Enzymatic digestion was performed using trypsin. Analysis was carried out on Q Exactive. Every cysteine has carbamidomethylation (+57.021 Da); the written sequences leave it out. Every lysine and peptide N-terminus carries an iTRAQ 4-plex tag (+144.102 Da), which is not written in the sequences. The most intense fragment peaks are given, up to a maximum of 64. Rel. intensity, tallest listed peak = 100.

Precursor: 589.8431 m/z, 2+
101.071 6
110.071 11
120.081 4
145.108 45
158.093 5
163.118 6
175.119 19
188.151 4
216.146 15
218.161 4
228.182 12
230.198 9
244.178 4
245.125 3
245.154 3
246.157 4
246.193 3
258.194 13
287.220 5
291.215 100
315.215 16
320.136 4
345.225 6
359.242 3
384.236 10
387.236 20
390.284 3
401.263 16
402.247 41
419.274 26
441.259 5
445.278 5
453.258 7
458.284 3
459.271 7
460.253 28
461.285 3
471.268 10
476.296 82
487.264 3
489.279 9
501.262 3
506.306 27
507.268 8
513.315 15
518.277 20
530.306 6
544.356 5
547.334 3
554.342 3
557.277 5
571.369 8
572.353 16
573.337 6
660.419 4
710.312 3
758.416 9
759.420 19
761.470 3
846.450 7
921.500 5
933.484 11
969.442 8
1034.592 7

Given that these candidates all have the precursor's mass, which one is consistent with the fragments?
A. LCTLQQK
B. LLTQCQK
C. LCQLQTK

A, namely LCTLQQK.

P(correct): 99%
Ions assigned: 101.071 [imm(Q)], 145.108 [tag ion], 230.198 [a1], 258.194 [b1], 291.215 [y1], 401.263 [y2-H2O], 402.247 [y2-NH3], 419.274 [y2], 501.262 [b3-H2O], 530.306 [y3-NH3], 547.334 [y3], 660.419 [y4], 761.470 [y5], 921.500 [y6]